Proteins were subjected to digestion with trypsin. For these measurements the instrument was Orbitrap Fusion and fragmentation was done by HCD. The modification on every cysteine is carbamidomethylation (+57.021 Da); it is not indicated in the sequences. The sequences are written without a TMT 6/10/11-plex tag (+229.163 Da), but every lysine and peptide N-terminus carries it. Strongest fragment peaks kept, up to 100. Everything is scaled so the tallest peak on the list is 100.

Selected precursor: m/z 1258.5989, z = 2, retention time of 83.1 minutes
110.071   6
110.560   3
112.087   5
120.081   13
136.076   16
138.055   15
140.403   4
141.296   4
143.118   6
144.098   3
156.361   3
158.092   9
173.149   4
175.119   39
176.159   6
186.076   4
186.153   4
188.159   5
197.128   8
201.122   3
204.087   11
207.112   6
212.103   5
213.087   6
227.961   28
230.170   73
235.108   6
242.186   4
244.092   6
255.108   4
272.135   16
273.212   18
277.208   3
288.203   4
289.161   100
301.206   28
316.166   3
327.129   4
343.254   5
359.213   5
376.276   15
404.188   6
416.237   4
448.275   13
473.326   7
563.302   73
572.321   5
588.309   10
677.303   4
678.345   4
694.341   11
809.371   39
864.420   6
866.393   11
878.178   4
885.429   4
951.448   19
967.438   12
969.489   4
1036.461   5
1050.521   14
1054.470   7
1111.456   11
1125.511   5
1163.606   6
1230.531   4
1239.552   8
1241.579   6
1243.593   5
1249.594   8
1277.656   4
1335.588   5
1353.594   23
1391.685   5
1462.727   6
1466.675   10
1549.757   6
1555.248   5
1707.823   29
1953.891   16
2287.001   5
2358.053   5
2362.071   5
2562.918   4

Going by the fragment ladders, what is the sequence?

From precursor m/z 1258.5989 and charge 2+, the neutral mass comes to 2515.183 Da.

y series, C-terminal end first, starting from the mass of water plus a proton (19.018):
y1 175.119: +156.101 = R
y2 289.161: +114.042 = N
y3 404.188: +115.027 = D
y5 588.309: +184.121 = a gap (could be A + L/I, in either order)
y7 864.420: +276.111 = a gap (could be E + F, in either order)
y8 951.448: +87.028 = S
y9 1050.521: +99.073 = V
y10 1163.606: +113.085 = L/I
y11 1277.656: +114.050 = N
y12 1391.685: +114.029 = N
y13 1462.727: +71.042 = A
y14 1549.757: +87.030 = S
y16 1707.823: +158.066 = a gap (could be A + S, or G + T, in either order)
y18 1953.891: +246.068 = a gap (could be D + M, in either order)
From the final y ion to the full peptide (MH+): 562.30 = a gap (could be F + W, after taking off the terminal +229.16, in either order)

b series, read from the N-terminus, beginning at a proton (1.007):
b1 301.206: +300.199 = A with the terminal +229.16
b2 448.275: +147.069 = F
b3 563.302: +115.027 = D
b4 694.341: +131.039 = M
b5 809.371: +115.030 = D
b6 866.393: +57.022 = G
b7 967.438: +101.045 = T
b8 1054.470: +87.032 = S
b9 1125.511: +71.041 = A
b10 1239.552: +114.041 = N
b11 1353.594: +114.042 = N
b12 1466.675: +113.081 = L/I

What the steps support is AFDMDGTSANNLVS<276.111><184.121>DNR; they leave the rest open. L = Leu or Ile.

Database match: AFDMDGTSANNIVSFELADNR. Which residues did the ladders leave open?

276.111 = FE (calculated 276.111)
184.121 = LA (calculated 184.121)
Total: 2515.185 Da calculated, 2515.183 Da from the precursor.

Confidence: 0.99
Ion assignments: 112.087 -> immonium R-NH3; 120.081 -> immonium F; 158.092 -> y1-NH3; 175.119 -> y1; 207.112 -> internal-SF-CO; 230.170 -> intact tag; 235.108 -> internal-SF; 272.135 -> y2-NH3; 273.212 -> a1; 289.161 -> y2; 301.206 -> b1; 404.188 -> y3; 448.275 -> b2; 563.302 -> b3; 588.309 -> y5; 694.341 -> b4; 809.371 -> b5; 864.420 -> y7; 866.393 -> b6; 951.448 -> y8; 967.438 -> b7; 1036.461 -> b8-H2O; 1050.521 -> y9; 1054.470 -> b8; 1125.511 -> b9; 1163.606 -> y10; 1239.552 -> b10; 1249.594 -> precursor-H2O++; 1277.656 -> y11; 1335.588 -> b11-H2O; 1353.594 -> b11; 1391.685 -> y12; 1462.727 -> y13; 1466.675 -> b12; 1549.757 -> y14; 1707.823 -> y16; 1953.891 -> y18